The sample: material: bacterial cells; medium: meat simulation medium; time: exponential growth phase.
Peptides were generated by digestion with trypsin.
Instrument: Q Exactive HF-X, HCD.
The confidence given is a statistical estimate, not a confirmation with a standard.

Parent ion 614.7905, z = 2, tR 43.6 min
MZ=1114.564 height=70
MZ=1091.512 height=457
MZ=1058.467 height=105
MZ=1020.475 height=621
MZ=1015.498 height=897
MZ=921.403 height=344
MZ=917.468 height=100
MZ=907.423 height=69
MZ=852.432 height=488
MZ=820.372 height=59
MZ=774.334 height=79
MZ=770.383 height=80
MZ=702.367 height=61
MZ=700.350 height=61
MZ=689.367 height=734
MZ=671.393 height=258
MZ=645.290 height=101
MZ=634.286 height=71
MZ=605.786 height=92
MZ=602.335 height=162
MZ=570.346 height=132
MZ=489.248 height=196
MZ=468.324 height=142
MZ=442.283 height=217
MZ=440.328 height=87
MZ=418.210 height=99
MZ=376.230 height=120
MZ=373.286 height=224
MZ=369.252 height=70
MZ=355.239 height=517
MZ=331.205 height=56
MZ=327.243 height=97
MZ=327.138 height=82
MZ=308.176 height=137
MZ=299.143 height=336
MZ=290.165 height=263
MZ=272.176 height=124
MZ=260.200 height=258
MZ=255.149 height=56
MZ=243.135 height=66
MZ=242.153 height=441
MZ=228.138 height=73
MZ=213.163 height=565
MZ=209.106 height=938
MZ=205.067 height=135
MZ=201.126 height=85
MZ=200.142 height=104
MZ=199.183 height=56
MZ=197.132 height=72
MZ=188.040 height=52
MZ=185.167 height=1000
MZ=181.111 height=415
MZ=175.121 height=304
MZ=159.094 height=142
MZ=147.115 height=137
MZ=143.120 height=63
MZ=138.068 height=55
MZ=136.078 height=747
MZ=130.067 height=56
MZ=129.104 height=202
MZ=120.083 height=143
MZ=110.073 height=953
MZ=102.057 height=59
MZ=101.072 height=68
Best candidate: HAVFEC[Carbamidomethyl]YFR
Confidence: high, 99%
Mods: carbamidomethylation on C6
Molecular formula: C57H77N15O14S
Error: +13.8 ppm
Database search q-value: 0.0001
Measured neutral mass: 1227.566 Da
Order not fixed by the main ion series: C6-F8
Fragment ions: 175.121 = y1; 645.290 = y4; 774.334 = y5; 921.403 = y6; 1020.475 = y7; 1091.512 = y8; 209.106 = b2; 308.176 = b3; 290.165 = b3-H2O; 181.111 = a2; 605.786 = prec-H2O++; 102.057 = imm. E; 110.073 = imm. H; 120.083 = imm. F; 136.078 = imm. Y
Likely also present: TFHTGGVAGDDITQGLPR, charge 3, m/z 614.65; its peaks: 272.176 = y2; 442.283 = y4; 570.346 = y5; 671.393 = y6; 700.350 = b7; 1058.467 = b11